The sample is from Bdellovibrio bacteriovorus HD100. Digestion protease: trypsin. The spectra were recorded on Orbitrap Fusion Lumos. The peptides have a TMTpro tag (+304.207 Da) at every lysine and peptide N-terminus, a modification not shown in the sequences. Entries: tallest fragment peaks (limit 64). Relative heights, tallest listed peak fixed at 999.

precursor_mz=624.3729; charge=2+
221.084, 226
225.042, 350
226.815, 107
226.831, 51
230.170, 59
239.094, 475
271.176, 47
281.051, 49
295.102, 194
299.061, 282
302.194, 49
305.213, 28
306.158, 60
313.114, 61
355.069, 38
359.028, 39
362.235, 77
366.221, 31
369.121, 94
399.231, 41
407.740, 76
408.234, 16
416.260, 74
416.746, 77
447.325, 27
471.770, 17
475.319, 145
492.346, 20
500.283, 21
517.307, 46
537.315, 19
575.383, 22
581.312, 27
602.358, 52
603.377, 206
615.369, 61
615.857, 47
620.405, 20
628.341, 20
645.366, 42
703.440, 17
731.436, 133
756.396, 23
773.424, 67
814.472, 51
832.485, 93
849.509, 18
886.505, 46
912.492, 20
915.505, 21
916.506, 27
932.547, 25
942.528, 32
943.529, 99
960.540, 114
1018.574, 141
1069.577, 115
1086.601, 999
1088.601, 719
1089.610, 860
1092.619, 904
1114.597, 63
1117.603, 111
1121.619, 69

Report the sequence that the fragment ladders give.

Precursor record: m/z 624.3729 | charge 2+ | neutral mass 1246.731 Da.

y series, read from the C-terminus, starting from water plus a proton (19.018):
y ion 416.260: +397.242 = a stretch that the mass alone does not identify
y ion 517.307: +101.047 = T
y ion 645.366: +128.059 = Q
y ion 773.424: +128.058 = Q
y ion 886.505: +113.081 = L/I
What remains between the final y ion and the whole peptide (MH+)? 361.23 = G with the terminal +304.21

Reading from the N-terminal end, the b series starts at a proton (1.007):
b1 362.235: +361.228 = G with the terminal +304.21
b2 475.319: +113.084 = L/I
b3 603.377: +128.058 = Q
b4 731.436: +128.059 = Q
b5 832.485: +101.049 = T
b6 960.540: +128.055 = Q
Step from the final b ion to the whole peptide (MH+ - H2O): 269.19 = possibly L/I + R

From these steps alone: GLQQTQ[269.19]. Each L may be isoleucine.

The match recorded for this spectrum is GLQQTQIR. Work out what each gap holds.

269.19: IR, 269.185 by calculation
Whole peptide: calculated 1246.732 Da, measured 1246.731.

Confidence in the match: 0.99
Peak identities: 271.176 [y2-NH3], 305.213 [tag ion], 362.235 [b1], 399.231 [y3-NH3], 416.260 [y3], 447.325 [a2], 475.319 [b2], 500.283 [y4-NH3], 517.307 [y4], 575.383 [a3], 603.377 [b3], 615.369 [precursor-H2O 2+], 615.857 [precursor-NH3 2+], 628.341 [y5-NH3], 645.366 [y5], 703.440 [a4], 731.436 [b4], 756.396 [y6-NH3], 773.424 [y6], 814.472 [b5-H2O], 832.485 [b5], 886.505 [y7], 932.547 [a6], 942.528 [b6-H2O], 960.540 [b6]